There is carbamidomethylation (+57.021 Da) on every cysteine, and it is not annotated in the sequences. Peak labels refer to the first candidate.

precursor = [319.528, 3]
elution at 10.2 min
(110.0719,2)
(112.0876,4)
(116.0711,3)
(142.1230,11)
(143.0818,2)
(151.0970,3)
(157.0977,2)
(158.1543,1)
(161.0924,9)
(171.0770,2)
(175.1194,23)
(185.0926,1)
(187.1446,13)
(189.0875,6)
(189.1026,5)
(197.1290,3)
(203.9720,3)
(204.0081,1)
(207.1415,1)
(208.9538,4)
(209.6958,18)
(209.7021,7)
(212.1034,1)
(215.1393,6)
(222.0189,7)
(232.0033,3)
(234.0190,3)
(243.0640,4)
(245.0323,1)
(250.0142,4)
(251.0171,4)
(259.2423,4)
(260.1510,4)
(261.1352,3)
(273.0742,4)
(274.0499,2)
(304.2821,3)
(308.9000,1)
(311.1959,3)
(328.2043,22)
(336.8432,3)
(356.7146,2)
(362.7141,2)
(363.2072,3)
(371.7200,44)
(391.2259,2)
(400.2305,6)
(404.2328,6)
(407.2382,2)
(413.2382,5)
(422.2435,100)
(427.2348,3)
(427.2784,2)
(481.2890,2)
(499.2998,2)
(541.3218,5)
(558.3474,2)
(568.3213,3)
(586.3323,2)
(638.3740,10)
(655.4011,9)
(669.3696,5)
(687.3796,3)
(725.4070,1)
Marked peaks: y(7) 2+ at 422.2435, y(6) 2+ at 371.7200, y(1) at 175.1194, y(5) 2+ at 328.2043, a(2) at 187.1446, y(5)-NH3 at 638.3740, y(5) at 655.4011, internal-TS-CO at 161.0924, b(2) at 215.1393, internal-TS at 189.0875, y(7)-H2O 2+ at 413.2382, y(4)-NH3 at 541.3218, imm. R-NH3 at 112.0876, b(2)-H2O at 197.1290, y(6)-NH3 2+ at 363.2072, y(4) at 558.3474, internal-PNIR at 481.2890, internal-SP-CO at 157.0977, y(3)-NH3 at 427.2784, internal-TS-H2O at 171.0770, y(6)-H2O 2+ at 362.7141, internal-PN at 212.1034, internal-SP at 185.0926, y(6)-NH3 at 725.4070
Proposed peptides:
  ITSPNIRR - 99%
Modifications: none
Elemental formula: C40H73N15O12
Explained intensity: 65%
Bonds covered: 5 of 7
Protein's organism: Homo sapiens
Stretches of unproven order: N5-R7

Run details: Taxon: Homo sapiens. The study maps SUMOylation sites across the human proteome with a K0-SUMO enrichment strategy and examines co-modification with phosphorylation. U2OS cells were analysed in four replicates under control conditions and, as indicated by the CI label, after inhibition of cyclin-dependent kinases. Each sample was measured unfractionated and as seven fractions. Protein digestion was performed with trypsin. The peptide ions were fragmented by HCD.